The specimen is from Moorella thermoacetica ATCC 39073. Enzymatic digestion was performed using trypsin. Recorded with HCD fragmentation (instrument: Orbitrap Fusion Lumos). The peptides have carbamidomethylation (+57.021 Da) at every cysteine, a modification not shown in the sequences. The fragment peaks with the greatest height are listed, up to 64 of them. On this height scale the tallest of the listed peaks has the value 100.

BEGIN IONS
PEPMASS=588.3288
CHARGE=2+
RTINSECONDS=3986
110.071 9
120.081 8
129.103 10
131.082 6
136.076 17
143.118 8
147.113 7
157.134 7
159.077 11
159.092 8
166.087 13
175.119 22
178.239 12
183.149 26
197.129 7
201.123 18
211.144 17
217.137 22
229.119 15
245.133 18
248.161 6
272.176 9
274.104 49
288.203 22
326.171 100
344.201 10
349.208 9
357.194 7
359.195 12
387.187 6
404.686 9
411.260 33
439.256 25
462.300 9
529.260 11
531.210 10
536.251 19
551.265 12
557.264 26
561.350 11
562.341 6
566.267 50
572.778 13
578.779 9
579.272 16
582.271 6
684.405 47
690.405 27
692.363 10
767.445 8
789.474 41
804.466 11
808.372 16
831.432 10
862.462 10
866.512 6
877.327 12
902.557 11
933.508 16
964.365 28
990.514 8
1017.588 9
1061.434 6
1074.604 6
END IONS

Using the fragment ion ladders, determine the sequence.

Precursor at m/z 588.3288 and 2+, hence neutral mass 1174.643 Da.

y ions: C-terminus first, starting mass water plus a proton (19.018):
y1 147.113: +128.095 = K
y2 248.161: +101.048 = T
y3 349.208: +101.047 = T
y(n) 690.405: +341.197 = an unread stretch
y(n) 789.474: +99.069 = V
y(n) 902.557: +113.083 = L/I
y(n) 1017.588: +115.031 = D
y(n) 1074.604: +57.016 = G
From the last y ion up to MH+: 101.05 = T

b ladder, starting at 1.007 for a proton, read from the N-terminus:
b2 159.077: +158.070 = a gap that may be A + S, or G + T (this step gives no order)
b3 274.104: +115.027 = D
b4 387.187: +113.083 = L/I

The steps fix TGDLV[341.197]TTK, where a mass stands for residues that they leave open. L = Leu or Ile.

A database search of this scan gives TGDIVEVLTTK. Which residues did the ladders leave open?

- EVL: calculated 341.195, observed 341.197
Its calculated mass is 1174.645 Da, and the precursor gives 1174.643.

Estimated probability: 0.99
Peaks accounted for: y1-H2O 129.103, a2 131.082, y1 147.113, b2 159.077, y2 248.161, y5-H2O²⁺ 272.176, b3 274.104, y3 349.208, a4 359.195, b4 387.187, y6 690.405, y7 789.474, y8 902.557, y9 1017.588, y10 1074.604